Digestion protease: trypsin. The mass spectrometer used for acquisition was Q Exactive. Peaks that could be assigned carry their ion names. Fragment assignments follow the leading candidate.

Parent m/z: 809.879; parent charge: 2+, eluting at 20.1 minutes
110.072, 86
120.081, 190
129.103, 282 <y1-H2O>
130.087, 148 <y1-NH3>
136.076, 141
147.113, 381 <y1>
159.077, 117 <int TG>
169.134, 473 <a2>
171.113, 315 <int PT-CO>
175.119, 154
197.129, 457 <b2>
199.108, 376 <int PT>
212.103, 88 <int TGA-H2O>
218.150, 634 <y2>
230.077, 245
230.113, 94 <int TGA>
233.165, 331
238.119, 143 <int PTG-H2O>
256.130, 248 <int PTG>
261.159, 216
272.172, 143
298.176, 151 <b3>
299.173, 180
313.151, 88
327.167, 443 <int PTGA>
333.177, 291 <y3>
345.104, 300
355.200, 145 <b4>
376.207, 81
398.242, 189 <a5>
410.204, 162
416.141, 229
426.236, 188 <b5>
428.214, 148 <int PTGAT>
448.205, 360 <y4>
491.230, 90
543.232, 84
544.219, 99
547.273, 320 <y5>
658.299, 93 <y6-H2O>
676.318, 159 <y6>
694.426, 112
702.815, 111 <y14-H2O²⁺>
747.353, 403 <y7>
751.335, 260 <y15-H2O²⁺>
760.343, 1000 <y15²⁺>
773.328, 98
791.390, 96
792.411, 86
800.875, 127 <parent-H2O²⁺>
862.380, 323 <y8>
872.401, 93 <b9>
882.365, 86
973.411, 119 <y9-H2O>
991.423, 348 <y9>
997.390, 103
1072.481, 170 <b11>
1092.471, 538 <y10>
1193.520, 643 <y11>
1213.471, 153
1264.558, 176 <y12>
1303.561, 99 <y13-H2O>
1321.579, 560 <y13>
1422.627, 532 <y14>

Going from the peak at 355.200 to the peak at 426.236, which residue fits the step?
Measured gap 71.036 versus residue mass 71.037: a match to alanine (A).

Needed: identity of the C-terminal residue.
That is lysine (K).

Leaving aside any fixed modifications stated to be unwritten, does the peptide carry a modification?
Negative.

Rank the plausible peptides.
VPTGATTEDAEVDDAK (firm, 99%)

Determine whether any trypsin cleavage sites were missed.
No.

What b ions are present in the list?
b2, b3, b4, b5, b9 and b11.